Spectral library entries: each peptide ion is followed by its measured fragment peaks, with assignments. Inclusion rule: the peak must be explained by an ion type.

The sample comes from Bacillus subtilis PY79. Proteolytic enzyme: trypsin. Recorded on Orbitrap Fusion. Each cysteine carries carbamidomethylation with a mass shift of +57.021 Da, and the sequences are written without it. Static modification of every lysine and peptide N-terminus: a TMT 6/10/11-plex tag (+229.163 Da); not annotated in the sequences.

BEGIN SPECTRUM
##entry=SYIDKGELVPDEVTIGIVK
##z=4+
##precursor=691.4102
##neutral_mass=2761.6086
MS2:
* 213.09 6 <internal PD>
* 230.17 10 <intact tag>
* 342.13 10 <internal PDE>
* 376.28 25 <y1>
* 441.20 2 <internal VPDE>
* 475.35 27 <y2>
* 480.27 2 <b2>
* 588.43 9 <y3>
* 645.45 35 <y4>
* 708.38 8 <b4>
* 758.54 5 <y5>
* 859.58 4 <y6>
* 1065.64 4 <b5>
* 1122.67 3 <b6>
* 1223.71 6 <y18^2>
* 1251.70 48 <b7>
* 1336.78 13 <a8>
* 1364.78 74 <b8>
* 1463.85 100 <b9>
* 1675.93 26 <b11>
* 1776.98 5 <a12>
* 1804.98 32 <b12>
* 1904.04 9 <b13>
* 1987.08 14 <b14-H2O>
* 2005.09 3 <b14>
END SPECTRUM
Confidence: 99%

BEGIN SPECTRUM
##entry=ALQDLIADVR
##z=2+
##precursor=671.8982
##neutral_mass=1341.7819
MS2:
* 158.09 5 <y1-NH3>
* 175.12 23 <y1>
* 230.17 38 <intact tag>
* 257.16 8 <y2-NH3>
* 273.21 9 <a1>
* 274.19 100 <y2>
* 301.21 18 <b1>
* 357.18 5 <internal LQD>
* 386.30 3 <a2>
* 414.29 10 <b2>
* 542.35 7 <b3>
* 657.38 47 <b4>
* 686.42 10 <y6>
* 770.46 21 <b5>
* 883.55 6 <b6>
* 929.51 3 <y8>
* 954.59 3 <b7>
* 1069.61 7 <b8>
END SPECTRUM
Confidence: 99%